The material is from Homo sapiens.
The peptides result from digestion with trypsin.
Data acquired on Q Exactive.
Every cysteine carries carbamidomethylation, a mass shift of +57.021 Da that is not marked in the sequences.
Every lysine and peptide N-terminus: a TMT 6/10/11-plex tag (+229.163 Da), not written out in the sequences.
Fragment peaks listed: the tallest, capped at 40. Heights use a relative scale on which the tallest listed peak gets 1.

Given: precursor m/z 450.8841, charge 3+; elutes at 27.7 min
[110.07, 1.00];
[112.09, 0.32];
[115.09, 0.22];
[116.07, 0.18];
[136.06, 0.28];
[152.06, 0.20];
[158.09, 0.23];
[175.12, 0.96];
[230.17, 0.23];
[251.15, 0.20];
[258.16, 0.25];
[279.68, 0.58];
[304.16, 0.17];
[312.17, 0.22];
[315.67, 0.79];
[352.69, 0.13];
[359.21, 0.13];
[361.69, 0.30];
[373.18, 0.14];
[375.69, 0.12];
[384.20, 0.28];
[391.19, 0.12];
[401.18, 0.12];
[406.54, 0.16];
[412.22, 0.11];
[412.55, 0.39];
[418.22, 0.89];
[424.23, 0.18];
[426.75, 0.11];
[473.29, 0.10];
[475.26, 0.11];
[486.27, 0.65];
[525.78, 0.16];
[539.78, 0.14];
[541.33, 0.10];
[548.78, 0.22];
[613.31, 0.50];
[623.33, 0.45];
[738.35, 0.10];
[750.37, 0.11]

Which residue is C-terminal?
Arginine [R].

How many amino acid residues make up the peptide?
Residues: 8.

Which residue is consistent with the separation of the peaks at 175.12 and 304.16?
It works out to 129.04, which fits glutamate (E) (residue mass 129.04).

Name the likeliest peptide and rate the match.
ERDHIS[+79.9663]ER
Assignment confidence: very high, 99%
Alternatives: none

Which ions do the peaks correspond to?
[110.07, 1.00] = imm H;
[112.09, 0.32] = imm R-NH3;
[115.09, 0.22] = n/a;
[116.07, 0.18] = n/a;
[136.06, 0.28] = n/a;
[152.06, 0.20] = n/a;
[158.09, 0.23] = y1-NH3;
[175.12, 0.96] = y1;
[230.17, 0.23] = cleaved tag;
[251.15, 0.20] = internal HI;
[258.16, 0.25] = b2 2+;
[279.68, 0.58] = n/a;
[304.16, 0.17] = y2;
[312.17, 0.22] = y5-H3PO4 2+;
[315.67, 0.79] = b3 2+;
[352.69, 0.13] = n/a;
[359.21, 0.13] = b1;
[361.69, 0.30] = n/a;
[373.18, 0.14] = y3-H3PO4;
[375.69, 0.12] = b4-NH3 2+;
[384.20, 0.28] = b4 2+;
[391.19, 0.12] = n/a;
[401.18, 0.12] = n/a;
[406.54, 0.16] = n/a;
[412.22, 0.11] = n/a;
[412.55, 0.39] = n/a;
[418.22, 0.89] = parent-H3PO4 3+;
[424.23, 0.18] = n/a;
[426.75, 0.11] = n/a;
[473.29, 0.10] = n/a;
[475.26, 0.11] = b6-H3PO4 2+;
[486.27, 0.65] = y4-H3PO4;
[525.78, 0.16] = n/a;
[539.78, 0.14] = b7-H3PO4 2+;
[541.33, 0.10] = n/a;
[548.78, 0.22] = n/a;
[613.31, 0.50] = b3-NH3;
[623.33, 0.45] = y5-H3PO4;
[738.35, 0.10] = y6-H3PO4;
[750.37, 0.11] = b4-NH3

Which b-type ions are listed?
b1, b2, b3 and b4.

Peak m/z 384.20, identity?
m/z 384.20: b4 2+, the first 4 residues (ERDH), charge 2+.

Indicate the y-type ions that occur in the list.
y1 and y2.